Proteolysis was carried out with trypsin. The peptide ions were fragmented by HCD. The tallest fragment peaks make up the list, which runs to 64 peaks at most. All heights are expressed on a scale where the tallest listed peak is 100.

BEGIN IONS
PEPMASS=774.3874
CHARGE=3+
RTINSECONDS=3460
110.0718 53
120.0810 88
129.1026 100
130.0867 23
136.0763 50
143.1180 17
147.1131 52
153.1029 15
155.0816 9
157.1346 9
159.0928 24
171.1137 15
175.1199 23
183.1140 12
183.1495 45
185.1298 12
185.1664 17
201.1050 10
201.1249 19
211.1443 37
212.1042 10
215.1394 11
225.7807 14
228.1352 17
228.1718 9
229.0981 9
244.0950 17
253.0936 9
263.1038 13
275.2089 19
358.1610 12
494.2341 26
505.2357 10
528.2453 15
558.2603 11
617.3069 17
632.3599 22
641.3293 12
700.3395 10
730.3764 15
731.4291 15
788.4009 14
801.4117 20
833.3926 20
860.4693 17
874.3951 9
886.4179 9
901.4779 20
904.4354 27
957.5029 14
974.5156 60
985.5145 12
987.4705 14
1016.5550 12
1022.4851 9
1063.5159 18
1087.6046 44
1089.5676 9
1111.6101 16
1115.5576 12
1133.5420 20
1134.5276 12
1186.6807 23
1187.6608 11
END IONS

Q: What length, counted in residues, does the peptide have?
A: 19 residues.

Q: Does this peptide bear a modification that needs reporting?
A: Yes, specifically oxidation on M10.

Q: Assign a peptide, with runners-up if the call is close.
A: KPEDFIAFDM[Oxidation]PLLFIHDEK
Assignment confidence: 0.99

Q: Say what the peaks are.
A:
- Imm-H, 110.07
- Imm-F, 120.08
- y1-H2O+, 129.10
- y1-NH3+, 130.09
- y1+, 147.11
- y4+, 528.25
- y5+, 641.33
- b6+, 730.38
- y6+, 788.40
- b7+, 801.41
- y7+, 901.48
- b9+, 1063.52
- y9+, 1111.61

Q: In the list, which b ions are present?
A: b6, b7 and b9.

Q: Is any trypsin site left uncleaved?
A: It has none.